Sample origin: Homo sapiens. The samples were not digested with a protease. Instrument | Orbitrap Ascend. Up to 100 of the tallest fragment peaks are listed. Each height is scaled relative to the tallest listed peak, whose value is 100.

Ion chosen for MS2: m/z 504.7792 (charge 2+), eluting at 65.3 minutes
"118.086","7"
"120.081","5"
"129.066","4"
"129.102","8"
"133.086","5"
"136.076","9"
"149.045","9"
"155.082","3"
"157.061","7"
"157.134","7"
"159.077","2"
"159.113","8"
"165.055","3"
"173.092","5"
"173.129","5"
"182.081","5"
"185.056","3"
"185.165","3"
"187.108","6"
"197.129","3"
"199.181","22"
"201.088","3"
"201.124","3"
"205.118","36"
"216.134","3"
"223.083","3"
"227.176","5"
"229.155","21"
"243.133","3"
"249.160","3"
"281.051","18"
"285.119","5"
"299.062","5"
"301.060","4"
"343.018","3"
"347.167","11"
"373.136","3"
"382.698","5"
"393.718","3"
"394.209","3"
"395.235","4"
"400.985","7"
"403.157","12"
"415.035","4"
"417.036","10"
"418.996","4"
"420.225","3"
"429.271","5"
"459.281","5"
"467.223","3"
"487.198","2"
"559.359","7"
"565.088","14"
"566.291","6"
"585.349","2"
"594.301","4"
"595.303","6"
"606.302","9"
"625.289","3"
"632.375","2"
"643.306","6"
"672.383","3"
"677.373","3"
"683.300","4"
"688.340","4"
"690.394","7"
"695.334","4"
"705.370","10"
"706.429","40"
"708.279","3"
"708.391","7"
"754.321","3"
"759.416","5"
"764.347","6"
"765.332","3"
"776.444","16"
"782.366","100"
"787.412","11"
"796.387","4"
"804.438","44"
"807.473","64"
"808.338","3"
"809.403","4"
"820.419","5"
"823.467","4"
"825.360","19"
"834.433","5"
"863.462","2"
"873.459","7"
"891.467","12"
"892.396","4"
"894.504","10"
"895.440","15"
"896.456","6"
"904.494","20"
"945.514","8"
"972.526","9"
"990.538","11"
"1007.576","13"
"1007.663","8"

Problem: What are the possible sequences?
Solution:
  NSTFRVVSV | 0.99

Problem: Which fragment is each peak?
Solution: y1 at 118.09, immonium F at 120.08, b2-NH3 at 185.06, y2-H2O at 187.11, y2 at 205.12, b3-H2O at 285.12, b7-H2O++ at 393.72, b7-NH3++ at 394.21, y7-H2O++ at 395.24, y5 at 559.36, b5 at 606.30, a6 at 677.37, b6-NH3 at 688.34, b6 at 705.37, y6 at 706.43, a7 at 776.44, b7-NH3 at 787.41, b7 at 804.44, y7 at 807.47, b8-H2O at 873.46, b8 at 891.47, y8 at 894.50

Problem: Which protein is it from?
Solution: Immunoglobulin heavy constant gamma 2 (IGHG2, P01859), residues 176 to 184 (shared; other genes: 1).